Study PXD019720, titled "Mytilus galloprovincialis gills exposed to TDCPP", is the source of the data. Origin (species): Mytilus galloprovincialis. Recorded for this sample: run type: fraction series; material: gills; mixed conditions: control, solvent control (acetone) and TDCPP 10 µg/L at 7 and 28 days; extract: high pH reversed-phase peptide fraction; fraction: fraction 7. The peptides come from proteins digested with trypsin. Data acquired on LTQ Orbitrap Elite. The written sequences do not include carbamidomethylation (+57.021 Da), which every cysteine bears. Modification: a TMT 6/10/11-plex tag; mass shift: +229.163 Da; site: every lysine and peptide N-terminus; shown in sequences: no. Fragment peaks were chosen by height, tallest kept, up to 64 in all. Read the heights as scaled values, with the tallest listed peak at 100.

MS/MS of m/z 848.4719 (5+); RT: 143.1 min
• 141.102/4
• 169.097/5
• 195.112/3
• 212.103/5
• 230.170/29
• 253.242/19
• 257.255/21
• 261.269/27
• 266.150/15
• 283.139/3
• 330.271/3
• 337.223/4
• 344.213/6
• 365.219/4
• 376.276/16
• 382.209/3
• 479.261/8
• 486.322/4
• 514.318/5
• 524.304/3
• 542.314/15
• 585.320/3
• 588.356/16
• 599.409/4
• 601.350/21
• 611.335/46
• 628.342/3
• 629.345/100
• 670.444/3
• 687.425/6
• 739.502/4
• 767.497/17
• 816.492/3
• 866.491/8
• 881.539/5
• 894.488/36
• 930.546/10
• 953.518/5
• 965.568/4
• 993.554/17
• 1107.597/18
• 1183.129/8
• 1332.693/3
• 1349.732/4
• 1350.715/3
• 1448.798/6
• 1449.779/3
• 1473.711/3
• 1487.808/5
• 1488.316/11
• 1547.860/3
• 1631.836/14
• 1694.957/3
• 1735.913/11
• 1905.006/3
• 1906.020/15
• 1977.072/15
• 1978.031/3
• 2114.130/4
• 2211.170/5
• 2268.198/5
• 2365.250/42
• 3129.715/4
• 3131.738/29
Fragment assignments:
b5 629.345
b5-H2O 611.335
y20 2365.250
b8 894.488
whole tag 230.170
y25 3131.738
a5 601.350
b10 1107.597
PALQK internal 767.497
b9 993.554
y1 376.276
y3 588.356
b4 542.314
y15 1906.020
y16 1977.072
PPA internal 266.150
y13 1735.913
y20 2+ 1183.129
a8 866.491
PPAVN internal 479.261
b2 344.213
y10 1448.798
y4 687.425
y18 2211.170
PA internal 169.097
y15 2+ 953.518
a4 514.318
NP internal 212.103
y19 2268.198
y17 2114.130
PA-CO internal 141.102
QK internal 486.322
PPAV internal 365.219
LQK internal 599.409
y9 1349.732
y11 1547.860
ALQK internal 670.444
PAVN internal 382.209
PP internal 195.112
y9-NH3 1332.693
NPA internal 283.139
b4-H2O 524.304
Hits:
1) GGPTSPPAVNPALQKPGPHAGLGMVVTEEFRVPDK | 99%
Elemental formula: C182[13C]12H312N47[15N]3O53S
Calculated monoisotopic mass: 4237.3290 Da
Precursor mass error: -1.4 ppm
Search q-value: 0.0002
Source protein: Far upstream element-binding protein (MGAL_10B027877, A0A8B6FWW3)
Species: Mytilus galloprovincialis
Order not shown by the fragments: G1-G2, P3-T4, P6-A8, P11-K15, G21-L22, G23-M24, T27-R31, P33-D34